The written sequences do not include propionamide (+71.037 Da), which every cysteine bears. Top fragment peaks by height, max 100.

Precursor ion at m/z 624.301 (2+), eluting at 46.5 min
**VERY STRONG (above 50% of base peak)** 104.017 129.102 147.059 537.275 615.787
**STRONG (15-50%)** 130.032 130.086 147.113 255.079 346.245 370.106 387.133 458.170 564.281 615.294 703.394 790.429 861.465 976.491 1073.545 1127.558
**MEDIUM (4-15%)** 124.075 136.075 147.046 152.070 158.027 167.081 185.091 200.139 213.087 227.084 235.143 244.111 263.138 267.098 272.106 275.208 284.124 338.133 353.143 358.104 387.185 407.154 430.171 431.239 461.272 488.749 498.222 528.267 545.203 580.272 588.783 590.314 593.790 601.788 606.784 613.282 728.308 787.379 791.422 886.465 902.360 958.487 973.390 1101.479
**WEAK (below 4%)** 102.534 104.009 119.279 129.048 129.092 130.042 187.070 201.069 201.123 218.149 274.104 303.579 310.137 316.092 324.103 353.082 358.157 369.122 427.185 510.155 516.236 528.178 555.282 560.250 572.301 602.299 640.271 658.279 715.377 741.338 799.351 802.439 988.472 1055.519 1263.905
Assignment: CPDASLEDAKK - confident
Molecular formula: C51H86N14O20S
Calculated mass: 1246.5864 Da
Intensity explained: 59%
Backbone bonds with an ion: 10 of 10
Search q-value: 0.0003
Species: Bos taurus
Cleavage: one end was not made by the enzyme
Order taken from the database: none
Fragment ions: [(129.102, "y1-H2O"), (130.086, "y1-NH3"), (147.059, "a1"), (147.113, "y1"), (185.091, "int(PD-CO)"), (187.070, "int(DA)"), (200.139, "int(AK)"), (201.123, "int(SL)"), (213.087, "int(PD)"), (244.111, "a2"), (272.106, "b2"), (274.104, "int(DAS)"), (275.208, "y2"), (284.124, "int(PDA)"), (346.245, "y3"), (369.122, "b3-H2O"), (387.133, "b3"), (387.185, "int(DASL)"), (431.239, "y8++"), (458.170, "b4"), (461.272, "y4"), (488.749, "y9++"), (528.267, "y10-H2O++"), (537.275, "y10++"), (545.203, "b5"), (572.301, "y5-H2O"), (590.314, "y5"), (613.282, "int(PDASLE)"), (615.294, "p-H2O++"), (615.787, "p-NH3++"), (640.271, "b6-H2O"), (658.279, "b6"), (703.394, "y6"), (790.429, "y7"), (861.465, "y8"), (902.360, "b8"), (958.487, "y9-H2O"), (973.390, "b9"), (976.491, "y9"), (1073.545, "y10"), (1101.479, "b10")]

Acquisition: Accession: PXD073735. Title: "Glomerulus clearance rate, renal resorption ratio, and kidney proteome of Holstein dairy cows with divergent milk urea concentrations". The material is from Bos taurus. Digested with trypsin. Measured on Q Exactive HF.